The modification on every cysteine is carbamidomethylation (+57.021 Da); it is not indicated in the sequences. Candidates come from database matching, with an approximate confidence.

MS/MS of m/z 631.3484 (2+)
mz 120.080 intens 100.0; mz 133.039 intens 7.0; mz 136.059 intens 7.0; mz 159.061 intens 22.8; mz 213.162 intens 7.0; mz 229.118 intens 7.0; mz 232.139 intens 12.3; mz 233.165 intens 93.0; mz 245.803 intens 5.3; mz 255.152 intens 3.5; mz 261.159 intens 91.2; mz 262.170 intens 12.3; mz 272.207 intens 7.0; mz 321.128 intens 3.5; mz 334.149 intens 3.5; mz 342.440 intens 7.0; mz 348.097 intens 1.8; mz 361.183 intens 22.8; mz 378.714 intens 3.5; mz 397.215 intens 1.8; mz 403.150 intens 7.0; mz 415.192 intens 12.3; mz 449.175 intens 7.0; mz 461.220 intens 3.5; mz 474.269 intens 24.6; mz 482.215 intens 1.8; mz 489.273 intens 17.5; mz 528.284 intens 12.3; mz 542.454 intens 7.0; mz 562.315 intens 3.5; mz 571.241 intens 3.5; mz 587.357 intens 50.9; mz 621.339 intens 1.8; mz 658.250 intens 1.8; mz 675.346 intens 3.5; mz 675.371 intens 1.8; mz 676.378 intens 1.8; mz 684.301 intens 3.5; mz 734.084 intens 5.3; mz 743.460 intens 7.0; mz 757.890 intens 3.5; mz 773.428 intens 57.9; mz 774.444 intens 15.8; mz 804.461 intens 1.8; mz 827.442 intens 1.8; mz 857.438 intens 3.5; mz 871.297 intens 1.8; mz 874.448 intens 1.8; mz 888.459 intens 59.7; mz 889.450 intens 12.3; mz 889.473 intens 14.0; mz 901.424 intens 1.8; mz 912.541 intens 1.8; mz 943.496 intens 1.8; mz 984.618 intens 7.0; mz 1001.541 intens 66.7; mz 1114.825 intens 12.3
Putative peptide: FLLDWLIEGR, probability 0.99
Modifications: none
Molecular formula: C61H92N14O15
Calculated monoisotopic mass: 1260.6867 Da
Mass error: -3.5 ppm
Explained intensity: 79%
Bonds covered: 7 of 9
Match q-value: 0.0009
Order taken from the database: F1-L2, G9-R10
Ions assigned:
- y2+, 232.139
- y3+, 361.183
- y4+, 474.269
- y5+, 587.357
- y6+, 773.428
- y7+, 888.459
- y8+, 1001.541
- b2+, 261.159
- b4+, 489.273
- b5+, 675.346
- y6-NH3++, 378.714
- a2+, 233.165
- internal LD, 229.118
- internal LDW, 415.192
- internal LLDW, 528.284
- imm F, 120.080
- y6+ 13C, 774.444
- y7+ 13C, 889.450
- y7+ 13C, 889.473

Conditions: organism=Vitis vinifera. The sample: material: leaf apoplastic fluid; extract: apoplastic proteins, methanol/ammonium acetate precipitated, in-gel trypsin digest. Enzyme: trypsin. Which instrument? TripleTOF 6600.